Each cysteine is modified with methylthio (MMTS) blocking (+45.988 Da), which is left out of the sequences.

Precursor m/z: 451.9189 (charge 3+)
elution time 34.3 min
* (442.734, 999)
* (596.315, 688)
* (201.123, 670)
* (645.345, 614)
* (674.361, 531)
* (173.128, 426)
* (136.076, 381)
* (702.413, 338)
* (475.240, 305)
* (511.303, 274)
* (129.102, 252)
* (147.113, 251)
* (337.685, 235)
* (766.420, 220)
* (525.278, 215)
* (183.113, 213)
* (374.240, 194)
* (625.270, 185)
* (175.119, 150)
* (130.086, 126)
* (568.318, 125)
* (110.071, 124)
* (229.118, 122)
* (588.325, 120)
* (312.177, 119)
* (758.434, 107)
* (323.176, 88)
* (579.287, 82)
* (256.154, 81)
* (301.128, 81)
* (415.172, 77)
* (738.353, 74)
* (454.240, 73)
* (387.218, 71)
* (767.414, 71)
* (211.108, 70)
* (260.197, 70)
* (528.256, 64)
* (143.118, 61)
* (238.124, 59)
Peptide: RPEAAALGLYHR 0.99
Molecular formula: C60H96N20O16
Calculated monoisotopic mass: 1352.7313 Da
Error: +2.6 ppm
Explained intensity: 39%
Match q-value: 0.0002
From protein: Mitochondrial potassium channel (Ccdc51, Q5PPN7)
Protein's organism: Rattus norvegicus
Order taken from the database: R1-A4
Explained peaks: 110.071 -> H immonium | 136.076 -> Y immonium | 175.119 -> y1 | 238.124 -> y3²⁺ | 312.177 -> y2 | 323.176 -> y5²⁺ | 454.240 -> b4 | 475.240 -> y3 | 525.278 -> b5 | 568.318 -> a6 | 579.287 -> b6-NH3 | 588.325 -> y4 | 596.315 -> b6 | 645.345 -> y5 | 758.434 -> y6 | 766.420 -> b8

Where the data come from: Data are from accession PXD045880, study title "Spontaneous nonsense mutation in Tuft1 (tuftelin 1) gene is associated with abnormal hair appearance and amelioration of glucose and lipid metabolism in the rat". Species sampled: Rattus norvegicus. Recorded for this sample: strain: BXH6 recombinant inbred; material: liver; genotype: Tuft1 nonsense mutant. Proteolytic enzyme: trypsin. Acquisition details: instrument Orbitrap Exploris 480, fragmentation HCD.